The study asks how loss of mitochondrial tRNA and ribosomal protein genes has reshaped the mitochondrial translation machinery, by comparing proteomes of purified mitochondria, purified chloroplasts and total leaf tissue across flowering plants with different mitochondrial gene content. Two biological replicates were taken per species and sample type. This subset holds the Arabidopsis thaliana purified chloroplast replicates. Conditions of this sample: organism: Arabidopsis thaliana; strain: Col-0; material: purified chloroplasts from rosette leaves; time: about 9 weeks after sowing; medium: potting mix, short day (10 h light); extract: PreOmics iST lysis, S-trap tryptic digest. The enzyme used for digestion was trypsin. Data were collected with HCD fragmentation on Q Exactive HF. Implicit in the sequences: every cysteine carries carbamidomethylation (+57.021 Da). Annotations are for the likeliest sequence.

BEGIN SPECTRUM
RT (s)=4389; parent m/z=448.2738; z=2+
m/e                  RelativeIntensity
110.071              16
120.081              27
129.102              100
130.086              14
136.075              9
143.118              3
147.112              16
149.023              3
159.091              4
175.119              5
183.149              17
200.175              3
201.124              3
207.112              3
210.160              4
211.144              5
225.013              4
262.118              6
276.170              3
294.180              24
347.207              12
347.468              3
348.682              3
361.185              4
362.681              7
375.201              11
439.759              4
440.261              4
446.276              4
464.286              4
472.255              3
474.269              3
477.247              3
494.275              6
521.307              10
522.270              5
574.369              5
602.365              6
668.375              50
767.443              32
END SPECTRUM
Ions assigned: 120.081 imm. F | 129.102 y1-H2O | 130.086 y1-NH3 | 147.112 y1 | 200.175 a2 | 210.160 b2-H2O | 211.144 b2-NH3 | 262.118 int FGG | 276.170 y2-H2O | 294.180 y2 | 361.185 int VFGG | 375.201 int FGGL | 439.759 p-NH3++ | 440.261 p-NH3++ iso1 | 446.276 y4-H2O | 464.286 y4 | 472.255 b5-NH3 | 521.307 y5 | 574.369 a6 | 602.365 b6 | 668.375 y6 | 767.443 y7
Ranked matches:
* KVFGGLFK (confidence 0.99)
Modifications: none; Theoretical neutral mass: 894.5327 Da; Backbone bonds with an ion: 6 of 7; Measured neutral mass: 894.533 Da